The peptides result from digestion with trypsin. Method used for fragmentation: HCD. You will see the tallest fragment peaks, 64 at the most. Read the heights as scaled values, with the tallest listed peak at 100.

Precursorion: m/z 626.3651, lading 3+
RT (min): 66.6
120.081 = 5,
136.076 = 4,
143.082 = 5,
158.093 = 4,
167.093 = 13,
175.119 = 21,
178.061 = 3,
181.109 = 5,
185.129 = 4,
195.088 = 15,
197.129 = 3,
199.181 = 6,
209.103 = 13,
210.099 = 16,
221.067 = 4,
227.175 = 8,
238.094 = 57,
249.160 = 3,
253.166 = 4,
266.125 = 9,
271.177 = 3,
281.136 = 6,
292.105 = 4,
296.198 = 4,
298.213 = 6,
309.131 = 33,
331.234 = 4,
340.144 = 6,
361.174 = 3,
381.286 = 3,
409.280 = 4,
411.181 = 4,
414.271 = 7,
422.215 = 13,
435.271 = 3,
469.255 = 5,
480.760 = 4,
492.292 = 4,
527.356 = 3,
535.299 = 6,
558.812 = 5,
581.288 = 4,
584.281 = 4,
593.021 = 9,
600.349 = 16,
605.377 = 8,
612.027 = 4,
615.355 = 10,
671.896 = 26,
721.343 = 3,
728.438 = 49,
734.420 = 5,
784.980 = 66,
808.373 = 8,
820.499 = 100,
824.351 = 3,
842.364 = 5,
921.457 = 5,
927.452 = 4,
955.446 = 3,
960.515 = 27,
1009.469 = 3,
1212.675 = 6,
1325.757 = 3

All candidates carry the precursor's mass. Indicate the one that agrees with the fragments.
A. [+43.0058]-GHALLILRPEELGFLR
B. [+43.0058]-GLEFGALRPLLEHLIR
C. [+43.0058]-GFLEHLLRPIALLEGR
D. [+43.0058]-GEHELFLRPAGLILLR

A; [+43.0058]-GHALLILRPEELGFLR. In terms of matched b and y ions, the counts are 17 for A, 1 for B, 1 for C and 1 for D.

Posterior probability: 0.99
Annotation:
- 120.081: imm. F
- 158.093: y1-NH3
- 175.119: y1
- 181.109: HA-CO internal
- 185.129: AL internal
- 199.181: LL-CO internal
- 209.103: HA internal
- 210.099: a2
- 227.175: LL internal
- 238.094: b2
- 271.177: y2-NH3
- 281.136: a3
- 298.213: ALL internal
- 309.131: b3
- 422.215: b4
- 435.271: y3
- 480.760: y8 2+
- 492.292: y4
- 535.299: b5
- 558.812: y9 2+
- 593.021: y15 3+
- 605.377: y5
- 615.355: y10 2+
- 671.896: y11 2+
- 728.438: y12 2+
- 734.420: y6
- 784.980: y13 2+
- 820.499: y14 2+
- 960.515: y8
- 1212.675: y10-NH3
- 1325.757: y11-NH3